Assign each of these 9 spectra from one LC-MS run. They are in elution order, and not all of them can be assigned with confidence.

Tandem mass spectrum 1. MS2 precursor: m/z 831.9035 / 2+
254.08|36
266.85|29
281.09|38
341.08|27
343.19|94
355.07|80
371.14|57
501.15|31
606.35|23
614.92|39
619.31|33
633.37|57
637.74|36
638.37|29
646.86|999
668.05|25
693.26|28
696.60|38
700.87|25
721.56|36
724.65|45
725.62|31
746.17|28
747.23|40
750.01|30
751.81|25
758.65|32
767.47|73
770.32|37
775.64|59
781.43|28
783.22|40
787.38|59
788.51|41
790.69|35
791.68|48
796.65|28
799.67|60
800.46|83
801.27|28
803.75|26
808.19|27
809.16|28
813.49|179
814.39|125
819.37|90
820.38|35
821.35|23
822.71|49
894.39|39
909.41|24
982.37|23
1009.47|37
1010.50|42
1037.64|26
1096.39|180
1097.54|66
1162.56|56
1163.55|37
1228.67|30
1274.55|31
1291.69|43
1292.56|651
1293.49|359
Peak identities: 619.31 = y5; 747.23 = y7; 894.39 = y8; 1009.47 = y9; 1096.39 = y10; 1292.56 = y12; 646.86 = y12 2+; 371.14 = b4; 1274.55 = y12-H2O; 254.08 = b3-H2O; 343.19 = a4; 1097.54 = y10 isotope; 1293.49 = y12 isotope
Best match: LTGVPVSN[Deamidated]M[Oxidation]GASDIER
Match confidence: almost certain

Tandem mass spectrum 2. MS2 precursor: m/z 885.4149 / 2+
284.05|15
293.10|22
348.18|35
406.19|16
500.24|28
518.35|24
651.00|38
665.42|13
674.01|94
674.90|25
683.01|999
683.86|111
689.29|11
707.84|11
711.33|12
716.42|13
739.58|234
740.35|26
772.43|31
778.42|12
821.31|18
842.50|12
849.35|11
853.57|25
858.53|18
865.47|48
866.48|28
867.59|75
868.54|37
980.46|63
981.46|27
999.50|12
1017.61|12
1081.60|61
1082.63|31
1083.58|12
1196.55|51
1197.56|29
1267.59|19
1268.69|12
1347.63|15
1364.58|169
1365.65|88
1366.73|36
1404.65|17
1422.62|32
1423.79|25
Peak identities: 348.18 = y3; 518.35 = y5; 778.42 = y7; 865.47 = y8; 980.46 = y9; 1081.60 = y10; 1196.55 = y11; 1364.58 = y13; 683.01 = y13 2+; 739.58 = y14 2+; 293.10 = b2; 406.19 = b3; 689.29 = b6; 1422.62 = b13; 500.24 = y5-H2O; 674.01 = y13-H2O 2+; 772.43 = b7-H2O; 1404.65 = b13-H2O; 866.48 = y8 isotope; 981.46 = y9 isotope; 1082.63 = y10 isotope; 1197.56 = y11 isotope; 1365.65 = y13 isotope; 1423.79 = b13 isotope
Best match: EYLPADTN[Deamidated]SLM[Oxidation]AVSNK
Match confidence: highly likely

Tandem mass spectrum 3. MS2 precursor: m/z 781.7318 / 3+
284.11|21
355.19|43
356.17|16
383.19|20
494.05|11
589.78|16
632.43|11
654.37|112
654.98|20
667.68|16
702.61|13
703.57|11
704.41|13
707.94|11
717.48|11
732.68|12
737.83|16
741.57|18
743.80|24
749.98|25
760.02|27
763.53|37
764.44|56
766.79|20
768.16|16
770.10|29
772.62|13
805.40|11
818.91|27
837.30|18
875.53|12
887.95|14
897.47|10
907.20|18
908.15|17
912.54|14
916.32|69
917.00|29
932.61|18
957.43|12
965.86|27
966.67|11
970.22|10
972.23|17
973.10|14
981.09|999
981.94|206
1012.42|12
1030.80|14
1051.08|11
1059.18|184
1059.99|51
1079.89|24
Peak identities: 818.91 = y14 2+; 981.09 = y17 2+; 654.37 = y17 3+; 1059.18 = y19 2+; 284.11 = b3; 355.19 = a4
Best match: LLGVPNLTEPETSTDNFN[Deamidated]KPR
Match confidence: about even
Alternative assignments: LLGVPNLTEPETSTDN[Deamidated]FNKPR (about even)
Localization is not certain.

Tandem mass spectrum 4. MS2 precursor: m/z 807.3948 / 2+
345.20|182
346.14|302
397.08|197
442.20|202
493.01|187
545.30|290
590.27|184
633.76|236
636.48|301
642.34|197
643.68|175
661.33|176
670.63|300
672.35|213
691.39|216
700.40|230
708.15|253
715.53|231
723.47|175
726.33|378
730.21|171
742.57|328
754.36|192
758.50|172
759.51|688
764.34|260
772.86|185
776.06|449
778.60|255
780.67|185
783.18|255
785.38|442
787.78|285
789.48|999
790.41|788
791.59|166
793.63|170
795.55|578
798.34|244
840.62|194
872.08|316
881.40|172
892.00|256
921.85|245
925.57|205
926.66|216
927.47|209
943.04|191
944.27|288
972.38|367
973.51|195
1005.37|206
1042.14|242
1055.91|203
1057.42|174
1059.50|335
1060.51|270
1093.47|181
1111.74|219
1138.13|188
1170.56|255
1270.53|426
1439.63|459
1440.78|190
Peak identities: 926.66 = y9; 1057.42 = y10; 1170.56 = y11; 642.34 = y12 2+
Best match: DTILIMTSNAGFSDK as its M+1 isotope
Match confidence: less likely

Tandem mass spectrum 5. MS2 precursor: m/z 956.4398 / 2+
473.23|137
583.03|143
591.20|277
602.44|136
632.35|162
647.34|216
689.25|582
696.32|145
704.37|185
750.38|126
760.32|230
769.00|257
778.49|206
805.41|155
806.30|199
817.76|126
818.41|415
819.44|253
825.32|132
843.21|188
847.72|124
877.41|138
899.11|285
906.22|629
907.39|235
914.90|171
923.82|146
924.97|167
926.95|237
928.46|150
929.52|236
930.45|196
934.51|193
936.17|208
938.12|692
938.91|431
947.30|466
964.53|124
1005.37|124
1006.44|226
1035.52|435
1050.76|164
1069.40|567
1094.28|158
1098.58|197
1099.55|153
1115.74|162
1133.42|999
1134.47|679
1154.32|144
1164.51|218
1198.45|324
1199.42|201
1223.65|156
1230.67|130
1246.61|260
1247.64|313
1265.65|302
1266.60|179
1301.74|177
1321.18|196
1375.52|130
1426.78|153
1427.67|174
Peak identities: 473.23 = y4; 602.44 = y5; 689.25 = y6; 818.41 = y7; 1133.42 = y9; 1246.61 = y10; 1375.52 = y11; 817.76 = y14 2+; 778.49 = b7; 964.53 = b8; 760.32 = b7-H2O; 750.38 = a7; 819.44 = y7 isotope; 1134.47 = y9 isotope
Best match: YIGSDEIWEESENAIR as its M+1 isotope
Match confidence: almost certain

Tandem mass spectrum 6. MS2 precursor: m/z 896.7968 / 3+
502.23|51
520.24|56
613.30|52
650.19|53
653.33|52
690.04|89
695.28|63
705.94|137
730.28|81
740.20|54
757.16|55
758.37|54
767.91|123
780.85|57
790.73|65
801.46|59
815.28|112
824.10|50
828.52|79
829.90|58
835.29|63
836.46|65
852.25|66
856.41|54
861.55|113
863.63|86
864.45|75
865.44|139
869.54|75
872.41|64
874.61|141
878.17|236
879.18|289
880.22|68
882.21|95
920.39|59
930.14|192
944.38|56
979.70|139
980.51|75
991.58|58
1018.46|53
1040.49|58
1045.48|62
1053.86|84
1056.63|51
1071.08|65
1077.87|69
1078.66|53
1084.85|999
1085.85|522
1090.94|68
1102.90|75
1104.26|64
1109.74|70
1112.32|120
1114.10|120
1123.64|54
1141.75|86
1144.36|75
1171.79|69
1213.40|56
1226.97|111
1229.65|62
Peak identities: 705.94 = y13 2+; 815.28 = y15 2+; 879.18 = y16 2+; 930.14 = y17 2+; 979.70 = y18 2+; 1226.97 = y23 2+; 520.24 = b5; 730.28 = b7; 1084.85 = y20 2+ or y10
Best match: SFGDLPIVTEAM[Oxidation]PDNEAILVAANKR as its M+1 isotope
Match confidence: about even

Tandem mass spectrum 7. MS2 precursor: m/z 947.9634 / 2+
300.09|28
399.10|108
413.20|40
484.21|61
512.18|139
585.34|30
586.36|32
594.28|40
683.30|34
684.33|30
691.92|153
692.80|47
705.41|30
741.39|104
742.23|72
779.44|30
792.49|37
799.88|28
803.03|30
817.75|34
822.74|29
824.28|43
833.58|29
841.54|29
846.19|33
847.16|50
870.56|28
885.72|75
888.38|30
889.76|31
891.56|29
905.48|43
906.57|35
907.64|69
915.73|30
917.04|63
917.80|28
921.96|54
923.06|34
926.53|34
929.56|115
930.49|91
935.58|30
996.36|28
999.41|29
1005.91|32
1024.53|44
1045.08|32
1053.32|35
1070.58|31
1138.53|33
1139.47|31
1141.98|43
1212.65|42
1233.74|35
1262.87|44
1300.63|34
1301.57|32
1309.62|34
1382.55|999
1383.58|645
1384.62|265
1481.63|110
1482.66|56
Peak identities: 594.28 = y5; 824.28 = y7; 1024.53 = y9; 1138.53 = y10; 1382.55 = y12; 691.92 = y12 2+; 1481.63 = y13; 741.39 = y13 2+; 300.09 = b3; 413.20 = b4; 512.18 = b5; 870.56 = b8; 1070.58 = b10; 1300.63 = b12; 484.21 = a5; 1301.57 = b12 isotope; 1383.58 = y12 isotope; 1482.66 = y13 isotope
Best match: LDAIVPFNSLTEQDM[Oxidation]GK as its M+1 isotope
Match confidence: almost certain

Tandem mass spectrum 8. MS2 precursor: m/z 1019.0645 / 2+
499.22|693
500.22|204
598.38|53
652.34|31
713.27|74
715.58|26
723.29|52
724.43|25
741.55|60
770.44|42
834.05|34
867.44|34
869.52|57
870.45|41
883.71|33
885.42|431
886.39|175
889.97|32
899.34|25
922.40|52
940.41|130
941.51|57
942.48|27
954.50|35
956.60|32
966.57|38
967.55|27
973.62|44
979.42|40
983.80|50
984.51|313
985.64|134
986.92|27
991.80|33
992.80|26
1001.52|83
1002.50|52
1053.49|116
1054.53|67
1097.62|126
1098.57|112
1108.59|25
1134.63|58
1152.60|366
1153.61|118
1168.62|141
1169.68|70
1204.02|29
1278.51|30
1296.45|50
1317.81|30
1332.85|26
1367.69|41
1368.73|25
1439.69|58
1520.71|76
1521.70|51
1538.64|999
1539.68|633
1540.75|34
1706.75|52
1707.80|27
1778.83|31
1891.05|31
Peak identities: 499.22 = y5; 598.38 = y6; 770.44 = y8; 885.42 = y9; 984.51 = y10; 1097.62 = y11; 1168.62 = y12; 1367.69 = y14; 834.05 = y17 2+; 869.52 = b9; 940.41 = b10; 1053.49 = b11; 1152.60 = b12; 1439.69 = b15; 1538.64 = b16; 1706.75 = b18; 1891.05 = b20; 867.44 = y9-H2O; 966.57 = y10-H2O; 1278.51 = y13-H2O; 652.34 = b7-H2O; 723.29 = b8-H2O; 922.40 = b10-H2O; 1134.63 = b12-H2O; 724.43 = b8-H2O isotope; 870.45 = b9 isotope; 886.39 = y9 isotope; 941.51 = b10 isotope; 985.64 = y10 isotope; 1054.53 = b11 isotope; 1153.61 = b12 isotope; 1169.68 = y12 isotope; 1368.73 = y14 isotope; 1539.68 = b16 isotope; 1707.80 = b18 isotope
Best match: TAVVEGLAQAIVN[Deamidated]GDVPAAIK
Match confidence: almost certain

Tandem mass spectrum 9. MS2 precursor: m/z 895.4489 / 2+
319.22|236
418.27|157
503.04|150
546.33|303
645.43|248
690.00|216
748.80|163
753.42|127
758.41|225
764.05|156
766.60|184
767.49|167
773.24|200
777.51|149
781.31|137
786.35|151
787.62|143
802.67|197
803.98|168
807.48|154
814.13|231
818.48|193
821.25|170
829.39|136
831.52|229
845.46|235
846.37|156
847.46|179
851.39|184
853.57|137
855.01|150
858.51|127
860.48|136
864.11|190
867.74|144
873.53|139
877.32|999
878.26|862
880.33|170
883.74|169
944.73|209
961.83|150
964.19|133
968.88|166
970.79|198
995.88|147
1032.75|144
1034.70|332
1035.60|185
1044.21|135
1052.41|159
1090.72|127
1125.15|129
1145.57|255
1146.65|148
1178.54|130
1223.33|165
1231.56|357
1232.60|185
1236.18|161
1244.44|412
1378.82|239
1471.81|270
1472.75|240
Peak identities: 319.22 = y3; 418.27 = y4; 546.33 = y5; 645.43 = y6; 758.41 = y7; 1034.70 = y9; 1145.57 = b10; 1471.81 = b13; 1035.60 = y9 isotope; 1146.65 = b10 isotope; 1472.75 = b13 isotope
Best match: ALVEDEVEM[Oxidation]IVQVN[Deamidated]GK
Match confidence: less likely

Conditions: Enzyme used for proteolysis: trypsin. Spectra were acquired by CID fragmentation; the instrument was LTQ Orbitrap Velos. Fragment m/z values are accurate only to about 0.5.